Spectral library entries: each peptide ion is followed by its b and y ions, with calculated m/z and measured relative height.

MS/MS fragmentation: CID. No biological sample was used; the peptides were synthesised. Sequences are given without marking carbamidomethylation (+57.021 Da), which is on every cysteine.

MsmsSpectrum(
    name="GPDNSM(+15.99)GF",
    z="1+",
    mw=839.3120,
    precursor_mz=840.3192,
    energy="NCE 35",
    msms={270.108: (7, "b3+"), 370.143: (39, "y3+"), 384.151: (59, "b4+"), 457.175: (48, "y4+"), 471.183: (59, "b5+"), 571.218: (66, "y5+"), 618.219: (75, "b6+"), 675.240: (100, "b7+"), 686.245: (18, "y6+"), 783.298: (23, "y7+")}
)

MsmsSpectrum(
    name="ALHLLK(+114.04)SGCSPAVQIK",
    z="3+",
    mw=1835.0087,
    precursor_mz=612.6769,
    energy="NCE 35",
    msms={185.128: (6, "b2+"), 194.631: (2, "y3++"), 218.139: (6, "b4++"), 244.166: (6, "y4++"), 260.197: (12, "y2+"), 279.684: (8, "y5++"), 322.187: (30, "b3+"), 328.211: (38, "y6++"), 371.727: (22, "y7++"), 388.255: (10, "y3+"), 395.750: (6, "b6++"), 435.271: (38, "b4+"), 439.266: (24, "b7++"), 451.742: (22, "y8++"), 467.777: (16, "b8++"), 480.253: (16, "y9++"), 487.324: (20, "y4+"), 523.769: (26, "y10++"), 547.792: (48, "b9++"), 548.355: (70, "b5+"), 558.361: (18, "y5+"), 591.308: (100, "b10++"), 639.835: (8, "b11++"), 644.838: (34, "y11++"), 655.414: (98, "y6+"), 675.353: (12, "b12++"), 701.380: (66, "y12++"), 724.888: (18, "b13++"), 742.446: (60, "y7+"), 757.922: (76, "y13++"), 788.917: (34, "b14++"), 790.493: (26, "b6+"), 826.451: (56, "y14++"), 845.459: (40, "b15++"), 877.525: (8, "b7+"), 902.476: (20, "y8+"), 934.547: (8, "b8+"), 959.498: (20, "y9+"), 1046.530: (12, "y10+"), 1094.578: (6, "b9+"), 1181.609: (6, "b10+")}
)

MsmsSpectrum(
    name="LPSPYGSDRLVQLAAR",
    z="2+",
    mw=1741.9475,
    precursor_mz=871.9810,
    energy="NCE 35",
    msms={298.176: (5, "b3+"), 317.193: (5, "y3+"), 395.229: (4, "b4+"), 430.277: (7, "y4+"), 463.798: (19, "y8++"), 487.241: (1, "b9++"), 521.312: (5, "y9++"), 543.783: (4, "b10++"), 558.336: (12, "y5+"), 564.828: (3, "y10++"), 593.339: (9, "y11++"), 615.314: (2, "b6+"), 657.404: (22, "y6+"), 674.870: (8, "y12++"), 702.346: (8, "b7+"), 713.888: (6, "b13++"), 723.397: (49, "y13++"), 749.407: (24, "b14++"), 766.913: (100, "y14++"), 770.488: (35, "y7+"), 784.925: (3, "b15++"), 815.439: (21, "y15++"), 817.373: (49, "b8+"), 926.589: (52, "y8+"), 973.474: (9, "b9+"), 1041.616: (1, "y9+"), 1086.558: (4, "b10+"), 1128.648: (3, "y10+"), 1185.626: (11, "b11+"), 1313.685: (7, "b12+"), 1426.769: (5, "b13+"), 1445.786: (1, "y13+"), 1497.806: (11, "b14+"), 1532.818: (1, "y14+"), 1568.843: (17, "b15+")}
)

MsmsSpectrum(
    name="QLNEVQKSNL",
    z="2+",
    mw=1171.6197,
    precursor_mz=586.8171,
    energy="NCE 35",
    msms={242.150: (12, "b2+"), 246.145: (12, "y2+"), 356.193: (12, "b3+"), 420.732: (6, "b7++"), 461.272: (82, "y4+"), 464.248: (12, "b8++"), 485.235: (18, "b4+"), 521.270: (100, "b9++"), 522.788: (35, "y9++"), 688.399: (29, "y6+"), 712.362: (29, "b6+"), 817.441: (12, "y7+"), 840.457: (12, "b7+"), 927.489: (12, "b8+"), 931.484: (41, "y8+")}
)

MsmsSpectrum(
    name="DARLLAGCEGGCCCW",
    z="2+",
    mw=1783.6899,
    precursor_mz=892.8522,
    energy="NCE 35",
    msms={343.172: (12, "b3+"), 365.128: (12, "y2+"), 456.257: (15, "b4+"), 525.158: (22, "y3+"), 569.341: (73, "b5+"), 630.777: (2, "b12++"), 640.378: (99, "b6+"), 685.189: (11, "y4+"), 697.399: (19, "b7+"), 710.792: (5, "b13++"), 742.211: (13, "y5+"), 790.807: (63, "b14++"), 799.232: (41, "y6+"), 799.820: (33, "y13++"), 835.339: (6, "y14++"), 857.430: (39, "b8+"), 928.275: (26, "y7+"), 986.472: (62, "b9+"), 1043.494: (22, "b10+"), 1088.305: (17, "y8+"), 1100.515: (18, "b11+"), 1145.327: (100, "y9+"), 1216.364: (86, "y10+"), 1260.546: (32, "b12+"), 1329.448: (17, "y11+"), 1420.577: (23, "b13+"), 1442.532: (14, "y12+"), 1580.607: (2, "b14+")}
)

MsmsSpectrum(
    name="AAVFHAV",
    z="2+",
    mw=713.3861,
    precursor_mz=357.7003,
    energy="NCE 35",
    msms={143.081: (32, "b2+"), 189.123: (1, "y2+"), 242.150: (17, "b3+"), 286.663: (37, "y5++"), 299.161: (1, "b6++"), 322.182: (3, "y6++"), 326.182: (3, "y3+"), 389.218: (1, "b4+"), 473.251: (53, "y4+"), 526.277: (2, "b5+"), 572.319: (100, "y5+"), 597.314: (3, "b6+"), 643.356: (6, "y6+")}
)

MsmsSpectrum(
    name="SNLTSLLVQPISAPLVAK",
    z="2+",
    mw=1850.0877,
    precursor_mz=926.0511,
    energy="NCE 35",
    msms={317.218: (1, "y3+"), 416.214: (1, "b4+"), 527.355: (15, "y5+"), 598.392: (13, "y6+"), 616.330: (5, "b6+"), 685.424: (14, "y7+"), 729.414: (13, "b7+"), 768.972: (1, "y15++"), 798.508: (2, "y8+"), 825.514: (2, "y16++"), 828.483: (30, "b8+"), 895.561: (100, "y9+"), 956.541: (18, "b9+"), 1023.620: (71, "y10+"), 1122.688: (45, "y11+"), 1166.678: (6, "b11+"), 1235.772: (22, "y12+"), 1253.710: (5, "b12+"), 1324.747: (7, "b13+"), 1348.856: (4, "y13+"), 1435.888: (3, "y14+"), 1534.884: (2, "b15+"), 1633.952: (8, "b16+"), 1704.990: (3, "b17+")}
)

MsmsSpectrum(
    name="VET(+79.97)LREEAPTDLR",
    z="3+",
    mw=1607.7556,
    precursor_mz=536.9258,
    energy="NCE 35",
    msms={175.119: (8, "y1+"), 202.119: (8, "y3++"), 229.118: (14, "b2+"), 252.642: (3, "y4++"), 288.203: (70, "y2+"), 301.169: (40, "y5++"), 336.687: (10, "y6++"), 340.162: (5, "b5++"), 401.209: (3, "y7++"), 403.230: (10, "y3+"), 404.684: (6, "b6++"), 410.132: (7, "b3+"), 465.730: (3, "y8++"), 469.205: (18, "b7++"), 504.278: (71, "y4+"), 504.724: (100, "b8++"), 523.216: (7, "b4+"), 543.781: (8, "y9++"), 553.250: (4, "b9++"), 600.323: (18, "y10++"), 601.330: (65, "y5+"), 603.774: (18, "b10++"), 661.287: (44, "b11++"), 672.367: (8, "y6+"), 679.317: (5, "b5+"), 690.830: (29, "y11++"), 717.829: (55, "b12++"), 755.351: (18, "y12++"), 801.410: (2, "y7+"), 808.360: (2, "b6+"), 930.453: (5, "y8+"), 937.403: (6, "b7+"), 1008.440: (23, "b8+")}
)

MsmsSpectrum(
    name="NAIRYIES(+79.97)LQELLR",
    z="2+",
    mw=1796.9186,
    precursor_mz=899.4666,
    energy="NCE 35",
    msms={288.203: (5, "y2+"), 299.171: (5, "b3+"), 401.287: (24, "y3+"), 430.735: (14, "b7++"), 455.272: (11, "b4+"), 469.739: (5, "y7++"), 530.330: (27, "y4+"), 534.260: (1, "y8++"), 570.776: (5, "b9++"), 590.802: (6, "y9++"), 618.336: (19, "b5+"), 634.805: (1, "b10++"), 658.388: (18, "y5+"), 672.334: (3, "y10++"), 699.327: (11, "b11++"), 731.420: (33, "b6+"), 750.385: (36, "y11++"), 755.869: (18, "b12++"), 771.472: (43, "y6+"), 806.927: (23, "y12++"), 812.411: (6, "b13++"), 842.445: (100, "y13++"), 860.462: (71, "b7+"), 938.471: (26, "y7+"), 1067.513: (7, "y8+"), 1140.545: (8, "b9+"), 1180.597: (5, "y9+"), 1268.604: (5, "b10+"), 1343.661: (14, "y10+"), 1397.646: (7, "b11+"), 1510.730: (14, "b12+"), 1623.814: (16, "b13+")}
)